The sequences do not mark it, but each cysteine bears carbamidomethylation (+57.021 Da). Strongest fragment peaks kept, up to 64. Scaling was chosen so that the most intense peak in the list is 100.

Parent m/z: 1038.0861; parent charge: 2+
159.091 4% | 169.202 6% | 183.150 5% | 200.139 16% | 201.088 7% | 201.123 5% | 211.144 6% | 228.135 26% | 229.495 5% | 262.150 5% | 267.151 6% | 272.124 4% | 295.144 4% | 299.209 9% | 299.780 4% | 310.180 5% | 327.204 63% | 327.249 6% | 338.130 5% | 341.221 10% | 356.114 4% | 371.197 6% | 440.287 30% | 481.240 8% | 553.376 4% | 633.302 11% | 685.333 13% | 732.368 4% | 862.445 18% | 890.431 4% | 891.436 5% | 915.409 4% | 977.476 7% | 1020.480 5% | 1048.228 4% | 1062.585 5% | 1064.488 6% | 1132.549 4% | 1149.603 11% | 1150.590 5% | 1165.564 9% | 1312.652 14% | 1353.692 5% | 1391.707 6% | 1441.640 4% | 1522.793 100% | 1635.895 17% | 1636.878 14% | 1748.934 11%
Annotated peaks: 862.45: y(7), 1149.60: y(10), 1312.65: y(11), 1522.79: y(13), 1635.90: y(14), 1748.93: y(15), 228.14: b(2), 327.20: b(3), 440.29: b(4), 553.38: b(5), 1132.55: y(10)-17, 310.18: b(3)-17, 200.14: a(2), 299.21: a(3), 183.15: internal LP-28, 201.12: internal SL, 211.14: internal LP
Putative IDs:
#1 NLVILPIYSSLPVEYQAR (90%)
Mods: none
Molecular formula: C97H155N23O27
Error: +5.5 ppm
Bonds covered: 7 of 17
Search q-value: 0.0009
Observed mass: 2074.158 Da

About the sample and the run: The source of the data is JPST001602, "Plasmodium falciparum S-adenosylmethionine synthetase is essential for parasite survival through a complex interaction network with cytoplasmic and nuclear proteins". Sample conditions: organism: Plasmodium falciparum; strain: NF54; extract: streptavidin pull-down of biotinylated proteins; method: nanoLC-MS/MS Orbitrap Exploris 480 DDA positive mode. Enzyme used for proteolysis: trypsin. Fragmentation used: HCD.